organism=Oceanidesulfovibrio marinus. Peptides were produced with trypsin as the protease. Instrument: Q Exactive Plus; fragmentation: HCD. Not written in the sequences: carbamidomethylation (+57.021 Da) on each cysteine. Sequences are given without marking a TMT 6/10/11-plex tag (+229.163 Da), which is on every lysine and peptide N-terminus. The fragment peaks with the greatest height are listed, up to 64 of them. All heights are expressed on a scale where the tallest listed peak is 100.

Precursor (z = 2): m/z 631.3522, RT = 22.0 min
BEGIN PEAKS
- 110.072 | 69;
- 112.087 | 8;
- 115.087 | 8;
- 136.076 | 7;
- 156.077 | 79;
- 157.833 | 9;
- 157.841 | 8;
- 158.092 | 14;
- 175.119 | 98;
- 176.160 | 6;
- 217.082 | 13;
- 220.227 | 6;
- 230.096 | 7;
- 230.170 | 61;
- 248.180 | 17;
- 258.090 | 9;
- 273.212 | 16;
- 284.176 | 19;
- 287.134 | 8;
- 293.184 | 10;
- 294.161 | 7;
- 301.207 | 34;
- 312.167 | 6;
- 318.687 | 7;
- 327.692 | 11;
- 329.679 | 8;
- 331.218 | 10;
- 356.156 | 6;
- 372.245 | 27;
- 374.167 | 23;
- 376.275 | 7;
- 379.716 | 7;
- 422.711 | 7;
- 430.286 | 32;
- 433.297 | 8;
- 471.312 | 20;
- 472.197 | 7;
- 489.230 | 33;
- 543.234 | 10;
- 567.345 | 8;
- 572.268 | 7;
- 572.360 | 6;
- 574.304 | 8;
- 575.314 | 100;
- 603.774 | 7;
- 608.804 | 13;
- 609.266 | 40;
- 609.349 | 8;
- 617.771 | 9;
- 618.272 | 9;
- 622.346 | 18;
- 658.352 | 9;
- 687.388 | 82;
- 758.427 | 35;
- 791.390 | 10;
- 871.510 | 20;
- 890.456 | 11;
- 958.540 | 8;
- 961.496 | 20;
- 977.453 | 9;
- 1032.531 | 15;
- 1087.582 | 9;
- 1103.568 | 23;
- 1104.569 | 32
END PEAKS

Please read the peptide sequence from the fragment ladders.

The precursor ion at m/z 631.3522 carries charge 2+, so its neutral mass is 1260.690 Da.

y ladder, read from the C-terminal end, beginning with water plus a proton (19.018):
y1 175.119: +156.101 = R
y 575.314: +400.195 = unidentified residues
y 791.390: +216.076 = a gap that fits D + T, or E + S (order open)
y 890.456: +99.066 = V
y 961.496: +71.040 = A
Delta (MH+ - last y): 300.20 = A with the terminal +229.16

The b ions, taken from the N-terminus, build up from a proton (1.007):
b1 301.207: +300.200 = A with the terminal +229.16
b2 372.245: +71.038 = A
b3 471.312: +99.067 = V
b4 572.360: +101.048 = T
b5 687.388: +115.028 = D
b6 758.427: +71.039 = A
b7 871.510: +113.083 = L/I
b8 958.540: +87.030 = S
b9 1087.582: +129.042 = E
Spacing between the final b ion and MH+ minus water: 156.10 = R

It matches AAVTDAISER, which is 1260.688 Da by calculation. Caveat: nothing in these steps tells L from I.

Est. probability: 0.99
Assignments:
m/z 175.119: y1
m/z 575.314: y5
m/z 791.390: y7
m/z 890.456: y8
m/z 961.496: y9
m/z 301.207: b1
m/z 372.245: b2
m/z 471.312: b3
m/z 572.360: b4
m/z 687.388: b5
m/z 758.427: b6
m/z 871.510: b7
m/z 958.540: b8
m/z 1087.582: b9
m/z 158.092: y1-NH3
m/z 287.134: y2-NH3
m/z 374.167: y3-NH3
m/z 273.212: a1
m/z 622.346: p-H2O++
m/z 217.082: int. TD
m/z 112.087: R-NH3 immonium
m/z 230.170: intact tag